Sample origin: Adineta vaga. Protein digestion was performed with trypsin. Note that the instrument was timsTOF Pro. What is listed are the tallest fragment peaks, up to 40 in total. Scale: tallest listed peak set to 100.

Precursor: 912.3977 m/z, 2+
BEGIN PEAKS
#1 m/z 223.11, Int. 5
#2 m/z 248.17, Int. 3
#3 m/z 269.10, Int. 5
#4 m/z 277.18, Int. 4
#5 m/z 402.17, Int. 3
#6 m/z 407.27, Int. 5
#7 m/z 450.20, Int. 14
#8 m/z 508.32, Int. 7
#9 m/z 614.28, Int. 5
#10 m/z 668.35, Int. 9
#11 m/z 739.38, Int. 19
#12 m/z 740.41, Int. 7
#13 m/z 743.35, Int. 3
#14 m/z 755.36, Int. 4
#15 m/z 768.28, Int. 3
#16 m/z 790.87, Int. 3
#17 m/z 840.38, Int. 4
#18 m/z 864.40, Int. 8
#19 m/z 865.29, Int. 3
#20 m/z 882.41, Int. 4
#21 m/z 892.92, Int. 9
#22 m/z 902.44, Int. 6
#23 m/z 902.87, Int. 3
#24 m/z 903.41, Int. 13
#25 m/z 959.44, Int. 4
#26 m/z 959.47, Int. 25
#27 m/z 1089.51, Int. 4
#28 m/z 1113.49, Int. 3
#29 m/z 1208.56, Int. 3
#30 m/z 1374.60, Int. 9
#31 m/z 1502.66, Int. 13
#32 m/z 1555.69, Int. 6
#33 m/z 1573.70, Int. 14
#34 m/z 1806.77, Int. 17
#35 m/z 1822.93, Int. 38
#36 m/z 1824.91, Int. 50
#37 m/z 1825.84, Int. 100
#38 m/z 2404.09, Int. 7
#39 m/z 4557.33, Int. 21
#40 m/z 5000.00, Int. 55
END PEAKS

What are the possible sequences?
SYAQGDNEGYAC[Carbamidomethyl]TLFK
Probability correct: 99%
Next best: none close

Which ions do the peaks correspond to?
407.27 (y3), 508.32 (y4), 668.35 (y5), 739.38 (y6), 902.44 (y7), 959.47 (y8), 1374.60 (y12), 1502.66 (y13), 1573.70 (y14), 450.20 (b4), 1555.69 (y14-H2O), 223.11 (a2)

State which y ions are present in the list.
y3, y4, y5, y6, y7, y8, y12, y13 and y14.